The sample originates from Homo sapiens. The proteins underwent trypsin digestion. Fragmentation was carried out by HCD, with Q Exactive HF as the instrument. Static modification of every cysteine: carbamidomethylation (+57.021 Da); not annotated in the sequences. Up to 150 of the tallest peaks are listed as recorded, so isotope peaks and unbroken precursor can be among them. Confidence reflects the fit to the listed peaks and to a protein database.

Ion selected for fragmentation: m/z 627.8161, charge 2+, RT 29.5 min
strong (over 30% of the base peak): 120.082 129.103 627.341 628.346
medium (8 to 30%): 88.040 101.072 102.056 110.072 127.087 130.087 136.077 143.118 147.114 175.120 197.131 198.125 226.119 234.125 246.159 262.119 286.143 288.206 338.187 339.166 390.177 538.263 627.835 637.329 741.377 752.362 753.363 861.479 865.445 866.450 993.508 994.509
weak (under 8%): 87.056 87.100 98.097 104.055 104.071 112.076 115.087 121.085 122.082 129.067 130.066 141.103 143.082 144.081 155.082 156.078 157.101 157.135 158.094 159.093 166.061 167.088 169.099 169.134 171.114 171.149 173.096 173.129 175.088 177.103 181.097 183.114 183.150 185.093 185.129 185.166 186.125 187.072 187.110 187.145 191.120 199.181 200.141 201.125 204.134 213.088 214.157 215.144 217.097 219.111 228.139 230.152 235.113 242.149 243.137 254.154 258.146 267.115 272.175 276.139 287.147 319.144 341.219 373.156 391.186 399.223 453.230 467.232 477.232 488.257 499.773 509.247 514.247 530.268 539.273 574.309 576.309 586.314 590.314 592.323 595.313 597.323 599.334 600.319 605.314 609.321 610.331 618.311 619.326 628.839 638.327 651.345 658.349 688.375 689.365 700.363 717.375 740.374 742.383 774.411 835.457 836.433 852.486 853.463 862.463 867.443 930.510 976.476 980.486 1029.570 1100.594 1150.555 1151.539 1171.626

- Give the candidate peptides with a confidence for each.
  * NFQIDVYEAR (99%)

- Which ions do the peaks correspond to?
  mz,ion
120.082,imm. F
234.125,a2
175.120,y1
101.072,imm. Q
752.362,y6
136.077,imm. Y
865.445,y7
993.508,y8
637.329,y5
390.177,b3
538.263,y4
102.056,imm. E
866.450,y7 iso1
88.040,imm. D
753.363,y6 iso1
246.159,y2
994.509,y8 iso1
262.119,b2
976.476,y8-17
158.094,y1-17
488.257,y8-18(2+)
87.056,a1
619.326,y5-18
373.156,b3-17
121.085,imm. F iso1
638.327,y5 iso1

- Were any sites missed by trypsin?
  It has none.

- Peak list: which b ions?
  b2 and b3.

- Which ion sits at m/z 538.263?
  The peak at m/z 538.263 belongs to y4, i.e. the last 4 residues (YEAR), charge 1+.